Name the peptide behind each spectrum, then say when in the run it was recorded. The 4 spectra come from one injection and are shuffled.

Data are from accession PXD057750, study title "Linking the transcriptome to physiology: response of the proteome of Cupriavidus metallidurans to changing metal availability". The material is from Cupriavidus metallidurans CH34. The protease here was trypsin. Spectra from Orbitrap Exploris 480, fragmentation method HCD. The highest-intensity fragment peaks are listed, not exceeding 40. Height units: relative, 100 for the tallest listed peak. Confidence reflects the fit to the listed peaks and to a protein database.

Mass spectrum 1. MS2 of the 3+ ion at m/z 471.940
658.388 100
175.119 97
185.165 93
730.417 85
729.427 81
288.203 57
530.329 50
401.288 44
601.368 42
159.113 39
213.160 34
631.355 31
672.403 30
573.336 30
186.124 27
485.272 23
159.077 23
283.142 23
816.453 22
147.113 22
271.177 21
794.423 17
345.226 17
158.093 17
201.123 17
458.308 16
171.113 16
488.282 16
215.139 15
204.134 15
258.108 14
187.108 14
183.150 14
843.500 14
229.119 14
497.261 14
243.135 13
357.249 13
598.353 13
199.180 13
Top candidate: GKLN[+0.9840]ALSAGAEIIR (very likely)
Ions assigned:
- y1, 175.119
- y2, 288.203
- y3, 401.288
- y4, 530.329
- y5, 601.368
- y6, 658.388
- y7, 729.427
- y8, 816.453
- b2, 186.124
- b5, 485.272
- b6, 598.353
- y1-17, 158.093
- y2-17, 271.177
- internal-SA, 159.077
- internal-LS, 201.123
- internal-EI-28, 215.139
- internal-LN[+0.9840], 229.119
- internal-EI, 243.135
- internal-GAE, 258.108
Eluted at 74.9 min

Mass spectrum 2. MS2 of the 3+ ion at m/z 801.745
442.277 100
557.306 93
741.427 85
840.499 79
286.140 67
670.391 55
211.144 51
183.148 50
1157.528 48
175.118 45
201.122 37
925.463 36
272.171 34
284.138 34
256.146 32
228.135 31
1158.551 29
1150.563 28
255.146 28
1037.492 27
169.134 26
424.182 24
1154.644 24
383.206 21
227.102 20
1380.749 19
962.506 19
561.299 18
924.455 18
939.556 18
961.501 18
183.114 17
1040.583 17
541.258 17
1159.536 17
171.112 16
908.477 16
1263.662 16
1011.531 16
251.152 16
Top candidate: GDIINFDFTPEGGTVVALN[+0.9840]GIPR (near certain)
Ions assigned:
- y1, 175.118
- y2, 272.171
- y4, 442.277
- y5, 557.306
- y6, 670.391
- y7, 741.427
- y8, 840.499
- y9, 939.556
- y12, 1154.644
- y14, 1380.749
- b3, 286.140
- y2-17, 255.146
- internal-VA, 171.112
- internal-TV-18, 183.114
- internal-IP-28, 183.148
- internal-TV, 201.122
- internal-IP, 211.144
- internal-PE, 227.102
- internal-IN, 228.135
- internal-PEGGTV, 541.258
Eluted at 145.1 min

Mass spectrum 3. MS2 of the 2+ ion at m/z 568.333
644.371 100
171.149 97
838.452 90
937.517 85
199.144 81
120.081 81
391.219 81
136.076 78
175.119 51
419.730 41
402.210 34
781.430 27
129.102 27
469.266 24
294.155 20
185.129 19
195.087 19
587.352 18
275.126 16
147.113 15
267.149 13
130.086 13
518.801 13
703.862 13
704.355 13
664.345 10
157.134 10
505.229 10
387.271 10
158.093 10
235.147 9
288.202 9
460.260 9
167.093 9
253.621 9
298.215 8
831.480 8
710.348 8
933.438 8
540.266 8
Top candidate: VVVGHGAELVR (near certain)
Ions assigned:
- y1, 175.119
- y3, 387.271
- y5, 587.352
- y6, 644.371
- y7, 781.430
- y7^2, 391.219
- y8, 838.452
- y8^2, 419.730
- y9, 937.517
- y9^2, 469.266
- y10^2, 518.801
- b2, 199.144
- b3, 298.215
- y1-17, 158.093
- y9-18^2, 460.260
- a2, 171.149
- internal-GH-28, 167.093
- internal-GH, 195.087
- internal-VGH, 294.155
Eluted at 69.9 min

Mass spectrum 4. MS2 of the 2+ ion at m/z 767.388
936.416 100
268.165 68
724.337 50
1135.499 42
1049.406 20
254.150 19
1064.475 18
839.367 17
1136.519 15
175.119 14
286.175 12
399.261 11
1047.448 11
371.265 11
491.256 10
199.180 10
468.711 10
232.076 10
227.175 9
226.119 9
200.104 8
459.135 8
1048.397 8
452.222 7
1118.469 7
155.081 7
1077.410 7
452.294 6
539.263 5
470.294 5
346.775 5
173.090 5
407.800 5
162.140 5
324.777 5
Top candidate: ATLIAQPN[+0.9840]GQNSYR (near certain)
Ions assigned:
- y1, 175.119
- y4, 539.263
- y6, 724.337
- y7, 839.367
- y8, 936.416
- y8^2, 468.711
- y9, 1064.475
- y10, 1135.499
- b2, 173.090
- b3, 286.175
- b4, 399.261
- b5, 470.294
- y9-17, 1047.448
- y10-17, 1118.469
- b2-18, 155.081
- b3-18, 268.165
- b5-18, 452.294
- a4, 371.265
- internal-LI-28, 199.180
- internal-AQ, 200.104
- internal-QP, 226.119
- internal-LI, 227.175
Eluted at 47.7 min